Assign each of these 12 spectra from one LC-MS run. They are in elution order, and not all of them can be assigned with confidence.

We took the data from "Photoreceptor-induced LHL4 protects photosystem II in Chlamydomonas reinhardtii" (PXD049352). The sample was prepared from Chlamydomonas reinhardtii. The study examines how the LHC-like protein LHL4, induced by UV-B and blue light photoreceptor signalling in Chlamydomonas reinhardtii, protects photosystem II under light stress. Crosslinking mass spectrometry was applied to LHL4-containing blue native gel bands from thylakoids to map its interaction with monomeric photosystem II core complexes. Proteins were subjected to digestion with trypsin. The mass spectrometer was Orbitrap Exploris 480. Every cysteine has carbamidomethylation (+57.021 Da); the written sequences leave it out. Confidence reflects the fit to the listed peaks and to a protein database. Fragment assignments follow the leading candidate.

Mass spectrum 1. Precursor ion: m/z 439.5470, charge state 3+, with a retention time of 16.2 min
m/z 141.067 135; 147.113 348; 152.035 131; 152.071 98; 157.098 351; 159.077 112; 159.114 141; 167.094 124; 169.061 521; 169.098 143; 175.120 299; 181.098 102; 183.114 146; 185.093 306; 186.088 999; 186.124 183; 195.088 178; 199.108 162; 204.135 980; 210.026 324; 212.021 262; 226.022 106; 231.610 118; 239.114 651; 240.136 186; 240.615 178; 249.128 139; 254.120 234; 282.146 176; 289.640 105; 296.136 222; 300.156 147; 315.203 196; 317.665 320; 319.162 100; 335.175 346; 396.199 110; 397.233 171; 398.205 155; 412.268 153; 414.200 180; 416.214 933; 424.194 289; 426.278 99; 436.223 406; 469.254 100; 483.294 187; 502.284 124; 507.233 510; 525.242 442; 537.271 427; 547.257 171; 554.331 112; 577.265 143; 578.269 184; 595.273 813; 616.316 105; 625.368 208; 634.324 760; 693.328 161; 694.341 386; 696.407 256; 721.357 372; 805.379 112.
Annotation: 147.11 (y1), 186.12 (y2-H2O), 204.14 (y2), 239.11 (b2), 254.12 (b5-H2O++), 282.15 (int PTT-H2O), 289.64 (b6-H2O++), 296.14 (b3), 300.16 (int PTT), 317.67 (y6++), 335.18 (y3), 396.20 (a4), 424.19 (b4), 436.22 (y4), 507.23 (b5-H2O), 525.24 (b5), 537.27 (y5), 578.27 (b6-H2O), 616.32 (y6-H2O), 634.32 (y6), 721.36 (y7)
Potential peptides:
1. THGQTASPTTMGK (almost certain)
Chemical formula: C53H89N17O20S
Theoretical neutral mass: 1315.6190 Da
Mass error: +0.1 ppm
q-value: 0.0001

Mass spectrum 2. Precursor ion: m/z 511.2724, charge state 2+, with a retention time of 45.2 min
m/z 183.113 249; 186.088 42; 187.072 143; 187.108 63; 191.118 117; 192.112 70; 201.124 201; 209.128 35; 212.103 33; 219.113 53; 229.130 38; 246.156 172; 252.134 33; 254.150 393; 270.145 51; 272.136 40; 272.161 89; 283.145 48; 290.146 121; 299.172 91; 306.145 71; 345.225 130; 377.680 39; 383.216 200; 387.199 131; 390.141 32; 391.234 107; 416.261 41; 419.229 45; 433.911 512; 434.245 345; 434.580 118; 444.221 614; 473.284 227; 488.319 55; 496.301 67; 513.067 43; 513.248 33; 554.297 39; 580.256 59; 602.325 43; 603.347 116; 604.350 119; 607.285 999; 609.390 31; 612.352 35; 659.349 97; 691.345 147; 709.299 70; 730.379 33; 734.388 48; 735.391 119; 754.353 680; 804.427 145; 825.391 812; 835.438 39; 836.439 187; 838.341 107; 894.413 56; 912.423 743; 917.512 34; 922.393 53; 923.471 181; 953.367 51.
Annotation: 187.11 (b2), 270.15 (b3-H2O), 488.32 (y4), 603.35 (y5), 734.39 (y6), 835.44 (y7)
Potential peptides:
1. VSTMDTLVR (highly likely)
Chemical formula: C42H76N12O15S
Theoretical neutral mass: 1020.5274 Da
Mass error: +2.8 ppm
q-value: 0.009
Another precursor seems to contribute: IGQIMKPNTPHKPLPATAGEGAVAR/5 at m/z 511.68, with 246.16 (y2), 299.17 (b3), 345.23 (y3), 416.26 (y4), 473.28 (y5), 602.33 (y6), 659.35 (y7)

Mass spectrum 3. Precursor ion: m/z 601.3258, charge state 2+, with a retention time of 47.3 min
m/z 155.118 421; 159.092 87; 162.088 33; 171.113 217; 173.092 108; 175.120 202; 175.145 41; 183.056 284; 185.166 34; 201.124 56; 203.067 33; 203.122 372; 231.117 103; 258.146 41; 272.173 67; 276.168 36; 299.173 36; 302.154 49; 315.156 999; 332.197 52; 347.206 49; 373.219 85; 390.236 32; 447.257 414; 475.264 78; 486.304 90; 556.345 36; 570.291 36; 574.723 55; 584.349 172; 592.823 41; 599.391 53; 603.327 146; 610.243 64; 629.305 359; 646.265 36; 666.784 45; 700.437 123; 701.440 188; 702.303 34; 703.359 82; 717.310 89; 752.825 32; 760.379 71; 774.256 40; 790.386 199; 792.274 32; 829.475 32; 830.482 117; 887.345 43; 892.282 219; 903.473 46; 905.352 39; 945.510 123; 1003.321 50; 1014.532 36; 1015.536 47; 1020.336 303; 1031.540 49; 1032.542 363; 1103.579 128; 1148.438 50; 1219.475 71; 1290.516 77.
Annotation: 171.11 (b2), 175.12 (y1), 258.15 (b3), 272.17 (y2), 373.22 (y3), 486.30 (y4), 599.39 (y5), 700.44 (y6), 829.48 (y7), 1031.54 (y9)
Potential peptides:
1. VASDETLLTPR (highly likely)
Chemical formula: C51H88N14O19
Theoretical neutral mass: 1200.6350 Da
Mass error: +1.7 ppm
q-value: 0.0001

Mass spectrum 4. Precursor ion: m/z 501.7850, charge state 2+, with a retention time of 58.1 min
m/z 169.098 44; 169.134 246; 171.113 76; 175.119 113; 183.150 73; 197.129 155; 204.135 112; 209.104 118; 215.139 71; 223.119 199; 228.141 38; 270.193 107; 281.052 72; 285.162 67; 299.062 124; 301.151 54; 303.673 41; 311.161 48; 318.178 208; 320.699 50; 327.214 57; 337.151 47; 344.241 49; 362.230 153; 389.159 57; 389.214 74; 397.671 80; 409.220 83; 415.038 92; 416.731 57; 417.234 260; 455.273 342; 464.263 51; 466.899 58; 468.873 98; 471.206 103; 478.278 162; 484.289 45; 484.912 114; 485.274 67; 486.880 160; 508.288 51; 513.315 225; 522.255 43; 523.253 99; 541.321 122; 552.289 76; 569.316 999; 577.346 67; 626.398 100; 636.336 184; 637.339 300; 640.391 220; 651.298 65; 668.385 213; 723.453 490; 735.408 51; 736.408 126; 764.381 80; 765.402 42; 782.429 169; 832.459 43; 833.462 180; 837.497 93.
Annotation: 171.11 (b2), 416.73 (y8++), 523.25 (y5), 636.34 (y6), 735.41 (y7), 832.46 (y8)
Potential peptides:
1. VAPVLGGFDK (highly likely)
Chemical formula: C47H75N11O13
Theoretical neutral mass: 1001.5546 Da
Mass error: +0.9 ppm
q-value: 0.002

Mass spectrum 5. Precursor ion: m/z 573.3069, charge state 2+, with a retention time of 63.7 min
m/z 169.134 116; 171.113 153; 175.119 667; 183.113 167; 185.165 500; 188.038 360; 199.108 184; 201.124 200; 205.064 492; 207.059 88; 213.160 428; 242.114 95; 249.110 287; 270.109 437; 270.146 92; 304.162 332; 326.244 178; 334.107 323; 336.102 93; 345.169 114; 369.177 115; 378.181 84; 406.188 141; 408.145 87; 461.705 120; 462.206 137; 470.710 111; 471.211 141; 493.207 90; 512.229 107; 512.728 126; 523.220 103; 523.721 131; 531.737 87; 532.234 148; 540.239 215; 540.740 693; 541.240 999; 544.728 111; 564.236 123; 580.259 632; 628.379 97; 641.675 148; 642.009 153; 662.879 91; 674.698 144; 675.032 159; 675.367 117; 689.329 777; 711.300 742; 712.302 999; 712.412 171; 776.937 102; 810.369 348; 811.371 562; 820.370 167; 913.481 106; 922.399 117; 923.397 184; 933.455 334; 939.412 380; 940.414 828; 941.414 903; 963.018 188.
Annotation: 185.17 (a2), 213.16 (b2), 326.24 (b3), 345.17 (y6++), 378.18 (y3), 493.21 (y4), 689.33 (y6), 820.37 (y7), 933.46 (y8)
Potential peptides:
1. IVLMPVDACK (almost certain)
Chemical formula: C50H88N12O14S2
Theoretical neutral mass: 1144.5984 Da
Mass error: +0.7 ppm
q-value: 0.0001

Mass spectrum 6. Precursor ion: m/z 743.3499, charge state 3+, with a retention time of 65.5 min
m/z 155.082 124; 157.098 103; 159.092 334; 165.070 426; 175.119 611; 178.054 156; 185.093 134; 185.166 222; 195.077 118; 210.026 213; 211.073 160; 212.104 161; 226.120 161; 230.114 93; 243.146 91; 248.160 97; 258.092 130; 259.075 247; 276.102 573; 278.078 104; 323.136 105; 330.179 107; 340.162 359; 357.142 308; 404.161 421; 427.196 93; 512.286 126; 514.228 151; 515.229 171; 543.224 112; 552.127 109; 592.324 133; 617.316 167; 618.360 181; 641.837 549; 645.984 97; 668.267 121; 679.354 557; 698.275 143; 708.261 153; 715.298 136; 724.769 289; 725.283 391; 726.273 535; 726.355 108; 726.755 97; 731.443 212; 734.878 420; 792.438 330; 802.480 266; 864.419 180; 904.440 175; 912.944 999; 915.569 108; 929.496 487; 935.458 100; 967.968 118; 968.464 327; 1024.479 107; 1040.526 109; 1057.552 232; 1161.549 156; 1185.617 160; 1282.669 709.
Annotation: 157.10 (int GV), 159.09 (imm(W)), 175.12 (y1), 185.09 (int PS), 212.10 (b2-CH4SO), 226.12 (int QP), 258.09 (b2-H2O), 259.08 (b2-NH3), 276.10 (b2), 340.16 (b3-CH4SO), 357.14 (int PSGD), 404.16 (b3), 543.22 (int PSGDW), 592.32 (y5), 641.84 (y11++), 679.35 (y6), 734.88 (y12++), 792.44 (y7), 864.42 (y15++), 912.94 (y16++), 929.50 (y8), 967.97 (y17-H2O++), 968.46 (y17-NH3++), 1040.53 (y9-NH3), 1057.55 (y9), 1185.62 (y10), 1282.67 (y11)
Potential peptides:
1. M(ox)QQPSGDWPQQHISGVFNR (almost certain)
Chemical formula: C96H142N30O30S
Theoretical neutral mass: 2227.0229 Da
Mass error: +2.2 ppm
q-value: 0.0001

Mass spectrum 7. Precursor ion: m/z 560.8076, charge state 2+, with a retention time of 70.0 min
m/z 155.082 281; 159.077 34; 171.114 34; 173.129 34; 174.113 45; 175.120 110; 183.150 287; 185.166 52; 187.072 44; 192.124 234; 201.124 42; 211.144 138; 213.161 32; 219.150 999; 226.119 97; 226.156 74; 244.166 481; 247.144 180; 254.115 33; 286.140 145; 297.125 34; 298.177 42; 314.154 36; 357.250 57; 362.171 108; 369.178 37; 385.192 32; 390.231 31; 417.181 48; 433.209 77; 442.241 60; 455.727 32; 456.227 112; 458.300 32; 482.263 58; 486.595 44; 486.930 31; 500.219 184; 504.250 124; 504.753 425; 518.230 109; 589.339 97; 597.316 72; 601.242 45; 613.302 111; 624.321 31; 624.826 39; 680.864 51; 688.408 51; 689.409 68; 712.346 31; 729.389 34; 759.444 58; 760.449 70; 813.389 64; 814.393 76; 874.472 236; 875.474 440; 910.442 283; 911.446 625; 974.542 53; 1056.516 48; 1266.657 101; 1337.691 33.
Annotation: 219.15 (a2), 226.16 (y2-H2O), 244.17 (y2), 247.14 (b2), 286.14 (int VDA), 357.25 (y3), 362.17 (b3), 417.18 (int DAVM), 433.21 (b4), 458.30 (y4), 589.34 (y5), 688.41 (y6), 759.44 (y7), 874.47 (y8)
Potential peptides:
1. FVDAVMTIPK (almost certain)
Chemical formula: C52H85N11O14S
Theoretical neutral mass: 1119.5998 Da
Mass error: +0.7 ppm
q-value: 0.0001

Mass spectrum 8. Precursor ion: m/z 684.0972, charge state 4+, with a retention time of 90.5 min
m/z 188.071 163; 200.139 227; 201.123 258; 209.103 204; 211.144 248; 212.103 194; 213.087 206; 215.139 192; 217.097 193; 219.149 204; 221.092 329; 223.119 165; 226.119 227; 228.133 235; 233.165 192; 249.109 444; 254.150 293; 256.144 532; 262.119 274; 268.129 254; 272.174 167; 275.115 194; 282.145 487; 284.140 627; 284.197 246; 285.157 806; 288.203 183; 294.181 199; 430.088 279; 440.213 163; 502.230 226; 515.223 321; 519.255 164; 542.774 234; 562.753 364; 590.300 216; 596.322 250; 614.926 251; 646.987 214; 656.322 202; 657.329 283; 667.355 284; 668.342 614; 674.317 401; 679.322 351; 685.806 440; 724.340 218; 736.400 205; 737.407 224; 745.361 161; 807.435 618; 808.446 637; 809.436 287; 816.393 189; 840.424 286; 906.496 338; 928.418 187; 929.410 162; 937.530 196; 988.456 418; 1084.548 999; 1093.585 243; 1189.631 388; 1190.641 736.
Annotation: 221.09 (b2), 294.18 (y2), 502.23 (b5-NH3), 519.26 (b5), 736.40 (y6), 807.44 (y7), 808.45 (y7 13C), 906.50 (y8), 1189.63 (y10)
Potential peptides:
1. YGLNAVCTHLGCVVPWVAAENKFK (highly likely)
Chemical formula: C124H189N33O33S2
Theoretical neutral mass: 2732.3567 Da
Mass error: +1.1 ppm
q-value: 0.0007

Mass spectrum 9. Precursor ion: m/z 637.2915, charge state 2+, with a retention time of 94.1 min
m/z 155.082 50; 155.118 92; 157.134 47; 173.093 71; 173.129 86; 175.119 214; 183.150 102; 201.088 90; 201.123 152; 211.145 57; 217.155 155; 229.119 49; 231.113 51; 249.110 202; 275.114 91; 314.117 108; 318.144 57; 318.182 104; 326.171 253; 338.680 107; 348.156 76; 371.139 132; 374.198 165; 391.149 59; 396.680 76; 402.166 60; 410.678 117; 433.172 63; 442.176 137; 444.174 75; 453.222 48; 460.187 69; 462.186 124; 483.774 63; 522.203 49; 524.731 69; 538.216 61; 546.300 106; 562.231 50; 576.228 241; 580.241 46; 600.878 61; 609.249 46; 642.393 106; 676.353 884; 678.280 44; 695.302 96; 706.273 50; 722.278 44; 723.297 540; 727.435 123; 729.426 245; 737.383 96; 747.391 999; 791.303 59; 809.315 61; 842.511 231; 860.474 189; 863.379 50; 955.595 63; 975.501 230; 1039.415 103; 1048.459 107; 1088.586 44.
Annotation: 173.09 (a2), 201.09 (b2), 217.16 (y2), 314.12 (b3-H2O), 371.14 (b4-H2O), 442.18 (b5-H2O), 460.19 (b5), 722.28 (b7), 791.30 (b8-H2O), 809.32 (b8), 1039.42 (b10-H2O)
Potential peptides:
1. EAMGAFDSFTVV (highly likely)
Chemical formula: C57H84N12O19S
Theoretical neutral mass: 1272.5696 Da
Mass error: -0.9 ppm
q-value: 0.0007
Another precursor seems to contribute: GLFIISPTGVLR/2 at m/z 636.89, with 175.12 (y1), 318.18 (b3), 642.39 (y6), 729.43 (y7), 842.51 (y8), 955.60 (y9)

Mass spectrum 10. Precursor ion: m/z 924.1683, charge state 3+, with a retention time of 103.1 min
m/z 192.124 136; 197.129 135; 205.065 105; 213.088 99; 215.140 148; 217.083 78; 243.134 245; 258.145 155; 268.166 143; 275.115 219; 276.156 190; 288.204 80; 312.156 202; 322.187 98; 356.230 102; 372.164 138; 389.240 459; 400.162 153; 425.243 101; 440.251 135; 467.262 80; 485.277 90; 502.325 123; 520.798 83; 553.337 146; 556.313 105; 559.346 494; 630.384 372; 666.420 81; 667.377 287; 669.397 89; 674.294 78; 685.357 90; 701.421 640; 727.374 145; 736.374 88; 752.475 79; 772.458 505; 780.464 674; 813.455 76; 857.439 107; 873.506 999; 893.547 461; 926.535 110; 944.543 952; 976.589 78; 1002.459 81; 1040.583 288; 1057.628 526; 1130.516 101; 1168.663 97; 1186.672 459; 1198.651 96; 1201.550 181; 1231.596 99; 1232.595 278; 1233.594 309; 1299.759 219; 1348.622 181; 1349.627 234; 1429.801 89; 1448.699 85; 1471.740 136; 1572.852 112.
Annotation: 205.07 (int M(ox)G), 213.09 (int PD), 215.14 (int EL-CO), 217.08 (int SE), 243.13 (int EL), 258.15 (y2-H2O), 276.16 (y2), 312.16 (int PDV), 356.23 (b4), 389.24 (y3), 425.24 (int PDVI), 440.25 (int VKPD), 502.33 (y4), 520.80 (b10++), 559.35 (y5), 630.38 (y6), 667.38 (b7), 685.36 (int PDVILM(ox)), 701.42 (y7), 727.37 (b15-H2O++), 736.37 (b15++), 772.46 (y8), 780.46 (b8), 857.44 (b17++), 873.51 (y9), 893.55 (b9), 926.54 (y10-H2O), 944.54 (y10), 976.59 (b10-CH4SO), 1040.58 (b10), 1057.63 (y11), 1168.66 (y12-H2O), 1186.67 (y12), 1198.65 (b12), 1299.76 (y13), 1471.74 (b15), 1572.85 (y16)
Potential peptides:
1. AGVKPDVILM(ox)GTGSELELATAAAGILEK (almost certain)
Chemical formula: C121H208N30O41S
Theoretical neutral mass: 2769.4834 Da
Mass error: -0.1 ppm
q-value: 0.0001

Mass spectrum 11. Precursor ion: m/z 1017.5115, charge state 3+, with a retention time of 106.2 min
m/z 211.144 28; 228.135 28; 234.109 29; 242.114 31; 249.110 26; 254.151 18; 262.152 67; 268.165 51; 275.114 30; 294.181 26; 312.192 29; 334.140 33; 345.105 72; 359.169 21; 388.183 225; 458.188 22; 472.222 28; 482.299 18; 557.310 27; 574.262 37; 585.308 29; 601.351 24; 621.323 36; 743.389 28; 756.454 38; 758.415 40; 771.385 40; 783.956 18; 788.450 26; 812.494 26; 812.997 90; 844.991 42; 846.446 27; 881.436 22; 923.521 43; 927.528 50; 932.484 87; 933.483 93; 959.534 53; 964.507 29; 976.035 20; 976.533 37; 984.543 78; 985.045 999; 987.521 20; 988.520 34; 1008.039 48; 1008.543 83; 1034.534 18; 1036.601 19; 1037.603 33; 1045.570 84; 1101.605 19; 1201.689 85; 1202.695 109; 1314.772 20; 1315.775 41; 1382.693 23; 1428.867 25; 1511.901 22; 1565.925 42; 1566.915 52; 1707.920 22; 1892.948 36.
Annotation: 228.14 (b2), 234.11 (y2), 388.18 (y4), 574.26 (y5), 881.44 (b17-H2O++), 1892.95 (b18)
Potential peptides:
1. NIGTCTVPHSVDVQGLTIPLTCLWPGSQ (about even)

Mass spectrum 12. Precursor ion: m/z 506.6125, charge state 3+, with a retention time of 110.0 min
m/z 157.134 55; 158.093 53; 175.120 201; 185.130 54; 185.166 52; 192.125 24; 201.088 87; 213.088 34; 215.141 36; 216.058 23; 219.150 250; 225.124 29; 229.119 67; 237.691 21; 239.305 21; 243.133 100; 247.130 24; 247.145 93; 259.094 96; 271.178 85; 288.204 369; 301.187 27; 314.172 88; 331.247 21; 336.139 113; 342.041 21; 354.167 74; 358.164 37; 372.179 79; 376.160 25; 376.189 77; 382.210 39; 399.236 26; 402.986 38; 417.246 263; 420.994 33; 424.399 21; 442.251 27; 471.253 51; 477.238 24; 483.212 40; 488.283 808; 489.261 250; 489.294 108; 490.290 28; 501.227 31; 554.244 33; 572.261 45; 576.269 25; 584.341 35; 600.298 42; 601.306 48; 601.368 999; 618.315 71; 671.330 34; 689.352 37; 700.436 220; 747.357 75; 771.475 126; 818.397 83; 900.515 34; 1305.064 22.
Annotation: 157.13 (int LA-CO), 158.09 (y1-NH3), 175.12 (y1), 185.13 (int LA), 201.09 (int EA), 215.14 (int EL-CO), 219.15 (a2), 225.12 (int EL-H2O), 229.12 (int VE), 243.13 (int EL), 247.15 (b2), 259.09 (int EE), 271.18 (y2-NH3), 288.20 (y2), 301.19 (y5++), 314.17 (int LEA), 354.17 (int EEL-H2O), 358.16 (int VEE), 372.18 (int EEL), 376.19 (b3), 399.24 (y3-H2O), 417.25 (y3), 442.25 (y8-NH3++), 471.25 (y4-NH3), 488.28 (y4), 584.34 (y5-NH3), 600.30 (b5-H2O), 601.37 (y5), 618.32 (b5), 700.44 (y6), 747.36 (b6), 771.48 (y7), 818.40 (b7), 900.52 (y8)
Potential peptides:
1. FVEELEAVLAELR (almost certain)
Chemical formula: C69H112N16O22
Theoretical neutral mass: 1516.8137 Da
Mass error: +1.3 ppm
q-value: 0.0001